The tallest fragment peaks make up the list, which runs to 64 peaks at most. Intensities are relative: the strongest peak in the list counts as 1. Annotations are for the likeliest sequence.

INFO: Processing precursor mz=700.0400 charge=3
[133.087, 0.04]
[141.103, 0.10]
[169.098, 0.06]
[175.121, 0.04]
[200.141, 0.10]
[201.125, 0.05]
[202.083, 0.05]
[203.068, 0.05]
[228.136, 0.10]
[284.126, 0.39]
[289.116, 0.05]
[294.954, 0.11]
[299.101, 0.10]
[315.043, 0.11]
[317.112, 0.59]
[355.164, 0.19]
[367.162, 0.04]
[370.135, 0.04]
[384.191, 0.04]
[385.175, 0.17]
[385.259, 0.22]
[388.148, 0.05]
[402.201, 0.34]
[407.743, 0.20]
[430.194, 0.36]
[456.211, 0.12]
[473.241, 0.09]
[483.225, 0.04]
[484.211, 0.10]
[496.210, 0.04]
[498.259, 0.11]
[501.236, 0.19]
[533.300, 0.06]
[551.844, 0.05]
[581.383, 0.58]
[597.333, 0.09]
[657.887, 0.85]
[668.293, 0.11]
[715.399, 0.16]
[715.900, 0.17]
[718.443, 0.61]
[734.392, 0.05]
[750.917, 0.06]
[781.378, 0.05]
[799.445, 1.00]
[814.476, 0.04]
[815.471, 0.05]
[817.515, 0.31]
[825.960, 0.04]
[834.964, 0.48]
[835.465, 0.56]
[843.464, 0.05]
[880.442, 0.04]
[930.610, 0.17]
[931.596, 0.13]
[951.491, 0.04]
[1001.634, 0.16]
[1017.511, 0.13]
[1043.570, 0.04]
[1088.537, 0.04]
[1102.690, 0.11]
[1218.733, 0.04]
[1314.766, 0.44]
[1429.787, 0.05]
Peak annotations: 175.121 y1; 385.259 y3; 581.383 y5; 718.443 y6; 817.515 y7; 1001.634 y9; 1102.690 y10; 551.844 y10^2; 1314.766 y12; 657.887 y12^2; 1429.787 y13; 715.399 y13^2; 750.917 y14^2; 799.445 y15^2; 834.964 y16^2; 203.068 b2; 317.112 b3; 430.194 b4; 501.236 b5; 825.960 y16-H2O^2; 299.101 b3-H2O; 483.225 b5-H2O; 484.211 b5-NH3; 289.116 a3; 402.201 a4; 473.241 a5; 141.103 AP-CO internal; 169.098 AP internal; 200.141 NI-CO internal; 202.083 SN internal; 228.136 NI internal; 284.126 PAD internal; 355.164 APAD internal; 385.175 PDTA internal; 496.210 PADPD internal; 498.259 PDTAI internal; 597.333 PDTAIV internal; 715.900 y13^2+i; 835.465 y16^2+i
Leading candidate: DSNIAPADPDTAIVHPVPIR, 99%
Calculated monoisotopic mass: 2097.0855 Da
Error: +6.0 ppm
Matched intensity: 83%
Species: Homo sapiens
Order taken from the database: D1-S2, P9-D10, A12-I13, P16-V17, P18-I19

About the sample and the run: Species sampled: Homo sapiens. Fragmentation: HCD.